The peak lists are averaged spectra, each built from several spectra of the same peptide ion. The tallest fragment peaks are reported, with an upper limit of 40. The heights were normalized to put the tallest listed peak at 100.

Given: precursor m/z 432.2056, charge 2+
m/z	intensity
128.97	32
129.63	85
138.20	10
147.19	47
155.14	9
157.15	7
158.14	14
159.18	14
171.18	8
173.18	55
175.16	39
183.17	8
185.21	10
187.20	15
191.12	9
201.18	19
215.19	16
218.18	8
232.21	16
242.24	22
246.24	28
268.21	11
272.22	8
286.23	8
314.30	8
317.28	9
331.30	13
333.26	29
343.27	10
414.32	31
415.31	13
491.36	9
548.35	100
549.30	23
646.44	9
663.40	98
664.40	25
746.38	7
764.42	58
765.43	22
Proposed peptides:
* VTDGC[Carbamidomethyl]VGR, firm, 99%
Chemical formula: C33H58N12O13S
Protein: Cysteine synthase (P80608)
Organism: Zea mays
Stretches of unproven order: none
Ion assignments: y1 at 175.16, y2 at 232.21, y3 at 331.30, y4 at 491.36, y4++ at 246.24, y5 at 548.35, y6 at 663.40, y7 at 764.42, b2 at 201.18, y1-H2O at 157.15, y1-NH3 at 158.14, y2-NH3 at 215.19, y3-NH3 at 314.30, y7-H2O at 746.38, b2-H2O at 183.17, a2 at 173.18, y5 iso1 at 549.30, y6 iso1 at 664.40, y7 iso1 at 765.43

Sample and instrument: The sample analysed here came from Zea mays. Fragmentation type: HCD. Expect fragment mass errors of up to 0.5 m/z.